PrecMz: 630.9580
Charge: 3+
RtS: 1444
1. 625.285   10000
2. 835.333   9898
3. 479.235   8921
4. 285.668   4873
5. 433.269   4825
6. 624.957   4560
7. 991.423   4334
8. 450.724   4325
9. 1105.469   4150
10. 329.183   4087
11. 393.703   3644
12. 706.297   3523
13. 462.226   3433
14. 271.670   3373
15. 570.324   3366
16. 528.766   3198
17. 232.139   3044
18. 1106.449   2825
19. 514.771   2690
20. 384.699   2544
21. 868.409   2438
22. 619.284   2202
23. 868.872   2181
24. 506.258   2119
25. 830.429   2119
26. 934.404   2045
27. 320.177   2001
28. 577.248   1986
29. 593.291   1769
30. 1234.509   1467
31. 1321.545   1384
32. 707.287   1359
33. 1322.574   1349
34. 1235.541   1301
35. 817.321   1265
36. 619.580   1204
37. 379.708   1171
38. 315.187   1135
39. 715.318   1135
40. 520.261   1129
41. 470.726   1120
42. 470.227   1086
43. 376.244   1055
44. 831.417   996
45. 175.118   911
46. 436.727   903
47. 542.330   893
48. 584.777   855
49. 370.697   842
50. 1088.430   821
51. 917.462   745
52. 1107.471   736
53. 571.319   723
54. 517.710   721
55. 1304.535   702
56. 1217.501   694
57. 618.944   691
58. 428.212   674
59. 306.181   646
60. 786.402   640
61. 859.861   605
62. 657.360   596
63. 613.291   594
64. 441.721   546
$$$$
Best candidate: (tmtpro)-AGHSENGVEEDTEGR
Estimated confidence: 0.99
Mods: a TMTpro tag on the N-terminus | Theoretical neutral mass: 1889.8676 Da | Protein's organism: Homo sapiens | Order not shown by the fragments: T12-E13
Peak labels: 175.12 = y1, 232.14 = y2, 285.67 = b3++, 320.18 = b4-H2O++, 329.18 = b4++, 376.24 = b1, 384.70 = b5-H2O++, 393.70 = b5++, 433.27 = b2, 441.72 = b6-H2O++, 450.72 = b6++, 462.23 = y4, 470.23 = b7-H2O++, 470.73 = b7-NH3++, 479.24 = b7++, 520.26 = b8-NH3++, 528.77 = b8++, 542.33 = a3, 570.32 = b3, 577.25 = y5, 584.78 = b9-NH3++, 593.29 = b9++, 624.96 = precursor-H2O+++, 625.29 = precursor-NH3+++, 657.36 = b4, 706.30 = y6, 715.32 = b11++, 786.40 = b5, 817.32 = y7-H2O, 835.33 = y7, 934.40 = y8, 991.42 = y9, 1088.43 = y10-NH3, 1105.47 = y10, 1234.51 = y11, 1321.55 = y12

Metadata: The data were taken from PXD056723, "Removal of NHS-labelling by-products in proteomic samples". Species listed for the study: Homo sapiens and Bos taurus. Experimental condition: strain: Expi293; material: cell line tryptic peptides; treatment: Tris quench. Enzyme used for proteolysis: trypsin. MS instrument: Orbitrap Ascend | fragmentation: HCD.